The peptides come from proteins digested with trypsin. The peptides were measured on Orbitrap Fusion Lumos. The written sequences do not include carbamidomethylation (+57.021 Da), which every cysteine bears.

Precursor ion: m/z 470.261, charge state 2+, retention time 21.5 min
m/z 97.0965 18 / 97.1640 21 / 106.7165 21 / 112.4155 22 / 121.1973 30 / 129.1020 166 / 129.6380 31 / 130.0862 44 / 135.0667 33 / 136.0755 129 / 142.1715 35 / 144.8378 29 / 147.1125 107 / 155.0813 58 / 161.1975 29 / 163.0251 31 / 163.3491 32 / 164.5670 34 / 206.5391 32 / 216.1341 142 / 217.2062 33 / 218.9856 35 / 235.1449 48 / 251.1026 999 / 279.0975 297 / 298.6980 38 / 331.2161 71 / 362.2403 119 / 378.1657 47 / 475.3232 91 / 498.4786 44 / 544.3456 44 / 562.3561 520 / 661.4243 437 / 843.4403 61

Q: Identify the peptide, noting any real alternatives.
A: DYVSLSKK (prob. 99%)

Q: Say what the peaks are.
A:
mz,ion
129.1020,y1-18
130.0862,y1-17
136.0755,immonium Y
147.1125,y1
216.1341,int SK
251.1026,a2
279.0975,b2
331.2161,y6(2+)
362.2403,y3
378.1657,b3
475.3232,y4
544.3456,y5-18
562.3561,y5
661.4243,y6

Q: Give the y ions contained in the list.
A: y1, y3, y4, y5 and y6.

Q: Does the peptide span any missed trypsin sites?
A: Yes, 1; the enzyme did not cut after K7.

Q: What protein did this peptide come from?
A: Hypothetical lipoprotein (Fjoh_1393, A5FK44), residues 70 to 77.